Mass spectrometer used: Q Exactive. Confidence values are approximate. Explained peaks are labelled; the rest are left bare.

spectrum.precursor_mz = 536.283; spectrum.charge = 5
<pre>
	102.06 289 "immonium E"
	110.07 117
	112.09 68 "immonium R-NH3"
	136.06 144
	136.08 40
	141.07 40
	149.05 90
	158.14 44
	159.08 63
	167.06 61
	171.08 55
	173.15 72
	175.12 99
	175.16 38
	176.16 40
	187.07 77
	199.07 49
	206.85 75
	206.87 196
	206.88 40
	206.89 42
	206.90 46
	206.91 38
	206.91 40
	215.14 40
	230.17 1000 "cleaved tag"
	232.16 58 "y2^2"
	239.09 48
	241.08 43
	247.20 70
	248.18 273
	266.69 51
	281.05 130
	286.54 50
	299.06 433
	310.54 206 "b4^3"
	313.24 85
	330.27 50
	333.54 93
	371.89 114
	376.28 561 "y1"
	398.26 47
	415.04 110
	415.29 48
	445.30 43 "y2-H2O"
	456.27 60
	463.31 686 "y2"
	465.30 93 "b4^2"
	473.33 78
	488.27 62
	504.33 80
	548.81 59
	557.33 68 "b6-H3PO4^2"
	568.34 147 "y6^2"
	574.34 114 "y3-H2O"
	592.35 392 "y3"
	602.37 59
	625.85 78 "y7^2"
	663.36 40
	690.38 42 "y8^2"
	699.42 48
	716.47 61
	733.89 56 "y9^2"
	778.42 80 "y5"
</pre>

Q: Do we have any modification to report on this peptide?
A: Yes. Mods: a TMT 6/10/11-plex tag on the N-terminus, a TMT 6/10/11-plex tag on K2, phosphorylation on S5, a TMT 6/10/11-plex tag on K10 and a TMT 6/10/11-plex tag on K15.

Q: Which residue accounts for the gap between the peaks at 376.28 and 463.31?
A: gap=87.03; residue=serine (S); residue mass=87.03

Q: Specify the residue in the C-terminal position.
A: K = lysine.

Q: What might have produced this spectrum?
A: [TMT6plex]-RK[TMT6plex]ADS[Phospho]DSEDK[TMT6plex]GEESK[TMT6plex]
P(correct): 95%